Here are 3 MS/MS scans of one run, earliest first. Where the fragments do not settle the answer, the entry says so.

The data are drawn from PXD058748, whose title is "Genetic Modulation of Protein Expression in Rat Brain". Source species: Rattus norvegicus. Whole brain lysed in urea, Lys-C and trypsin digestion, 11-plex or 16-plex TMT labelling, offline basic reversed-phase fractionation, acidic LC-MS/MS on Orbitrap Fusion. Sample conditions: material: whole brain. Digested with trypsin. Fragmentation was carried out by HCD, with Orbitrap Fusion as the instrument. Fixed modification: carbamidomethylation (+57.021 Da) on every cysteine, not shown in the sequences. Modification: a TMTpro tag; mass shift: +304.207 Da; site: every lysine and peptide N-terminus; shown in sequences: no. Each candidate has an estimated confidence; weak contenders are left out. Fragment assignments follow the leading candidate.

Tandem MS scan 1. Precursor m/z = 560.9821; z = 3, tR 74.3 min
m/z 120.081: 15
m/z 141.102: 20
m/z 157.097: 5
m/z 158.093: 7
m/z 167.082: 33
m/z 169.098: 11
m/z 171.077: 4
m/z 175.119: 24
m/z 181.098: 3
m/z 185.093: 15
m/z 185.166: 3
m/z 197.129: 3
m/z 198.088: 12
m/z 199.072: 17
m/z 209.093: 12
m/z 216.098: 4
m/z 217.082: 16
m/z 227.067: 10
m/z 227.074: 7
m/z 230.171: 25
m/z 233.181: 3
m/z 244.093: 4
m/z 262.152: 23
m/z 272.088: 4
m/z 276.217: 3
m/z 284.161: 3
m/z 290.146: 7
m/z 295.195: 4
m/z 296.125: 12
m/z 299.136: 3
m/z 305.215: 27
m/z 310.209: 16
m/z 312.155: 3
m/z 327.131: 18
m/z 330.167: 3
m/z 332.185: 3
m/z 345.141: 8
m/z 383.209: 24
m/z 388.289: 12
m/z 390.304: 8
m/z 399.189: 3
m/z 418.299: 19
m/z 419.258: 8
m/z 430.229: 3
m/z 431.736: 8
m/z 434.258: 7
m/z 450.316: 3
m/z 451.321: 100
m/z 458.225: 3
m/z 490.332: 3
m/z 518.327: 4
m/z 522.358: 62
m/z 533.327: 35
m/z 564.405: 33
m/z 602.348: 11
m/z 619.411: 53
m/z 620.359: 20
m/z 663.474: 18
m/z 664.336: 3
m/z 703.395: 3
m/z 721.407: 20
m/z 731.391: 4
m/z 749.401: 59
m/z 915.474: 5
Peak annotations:
mz,ion
451.321,y1 +K
522.358,y2 +A
619.411,y3 +P
310.209,y3^2
418.299,b1 +L
533.327,b2 +D
620.359,b3 +S
749.401,b4 +E
602.348,b3-H2O
731.391,b4-H2O
915.474,b6-H2O
390.304,a1
721.407,a4
141.102,int. PA-CO
157.097,int. PS-CO
167.082,int. PS-H2O
169.098,int. PA
185.093,int. PS
199.072,int. SE-H2O
217.082,int. SE
305.215,whole tag
Peptide candidates:
* LDSEPSEPAK (confidence 90%)

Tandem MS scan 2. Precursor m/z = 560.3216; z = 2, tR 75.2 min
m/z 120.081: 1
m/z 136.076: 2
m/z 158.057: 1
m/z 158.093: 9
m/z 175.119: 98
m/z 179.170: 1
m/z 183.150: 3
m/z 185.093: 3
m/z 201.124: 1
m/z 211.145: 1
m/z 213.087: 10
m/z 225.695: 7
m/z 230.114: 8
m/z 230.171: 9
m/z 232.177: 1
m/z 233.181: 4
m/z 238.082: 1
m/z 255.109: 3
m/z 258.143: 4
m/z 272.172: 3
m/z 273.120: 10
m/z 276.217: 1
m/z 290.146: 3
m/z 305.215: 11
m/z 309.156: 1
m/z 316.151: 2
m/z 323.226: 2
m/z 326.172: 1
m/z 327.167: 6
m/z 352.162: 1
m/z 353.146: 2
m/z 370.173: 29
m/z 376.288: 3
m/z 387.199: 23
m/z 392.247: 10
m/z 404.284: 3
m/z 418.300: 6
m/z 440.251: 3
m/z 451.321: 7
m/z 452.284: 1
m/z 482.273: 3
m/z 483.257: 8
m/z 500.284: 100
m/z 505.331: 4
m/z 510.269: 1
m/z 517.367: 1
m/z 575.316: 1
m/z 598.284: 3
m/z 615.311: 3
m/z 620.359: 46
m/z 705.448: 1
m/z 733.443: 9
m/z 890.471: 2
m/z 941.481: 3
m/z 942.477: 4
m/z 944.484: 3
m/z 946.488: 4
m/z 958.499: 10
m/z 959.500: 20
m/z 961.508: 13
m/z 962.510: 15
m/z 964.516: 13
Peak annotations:
mz,ion
175.119,y1 +R
290.146,y2 +D
387.199,y3 +P
500.284,y4 +L
615.311,y5 +D
392.247,b1 +S
505.331,b2 +L
620.359,b3 +D
733.443,b4 +L
158.093,y1-NH3
273.120,y2-NH3
370.173,y3-NH3
482.273,y4-H2O
483.257,y4-NH3
598.284,y5-NH3
705.448,a4
183.150,int. LP-CO
185.093,int. PD-CO
211.145,int. LP
213.087,int. PD
326.172,int. DLP
305.215,whole tag
Peptide candidates:
* SLDLPDR (confidence 90%)

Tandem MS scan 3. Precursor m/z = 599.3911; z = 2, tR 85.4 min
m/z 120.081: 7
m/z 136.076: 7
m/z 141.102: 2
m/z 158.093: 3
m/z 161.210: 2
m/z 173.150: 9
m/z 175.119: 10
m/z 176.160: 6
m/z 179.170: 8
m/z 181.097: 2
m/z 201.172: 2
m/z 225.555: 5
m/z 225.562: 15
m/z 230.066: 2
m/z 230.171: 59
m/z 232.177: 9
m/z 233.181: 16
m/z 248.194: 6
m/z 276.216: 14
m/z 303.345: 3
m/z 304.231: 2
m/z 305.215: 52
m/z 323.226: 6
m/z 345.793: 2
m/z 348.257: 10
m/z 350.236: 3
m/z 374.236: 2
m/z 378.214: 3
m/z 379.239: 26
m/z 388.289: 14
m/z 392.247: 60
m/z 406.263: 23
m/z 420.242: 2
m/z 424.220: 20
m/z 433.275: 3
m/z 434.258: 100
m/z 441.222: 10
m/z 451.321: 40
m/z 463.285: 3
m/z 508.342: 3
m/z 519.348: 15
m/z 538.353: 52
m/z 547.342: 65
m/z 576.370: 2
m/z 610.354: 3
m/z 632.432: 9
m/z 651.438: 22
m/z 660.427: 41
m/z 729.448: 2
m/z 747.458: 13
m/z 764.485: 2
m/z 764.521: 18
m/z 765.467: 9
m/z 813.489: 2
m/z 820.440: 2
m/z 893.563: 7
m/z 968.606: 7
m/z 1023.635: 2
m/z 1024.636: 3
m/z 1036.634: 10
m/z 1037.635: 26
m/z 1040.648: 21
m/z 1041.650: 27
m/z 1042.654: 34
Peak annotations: -
Peptide candidates: no reliable match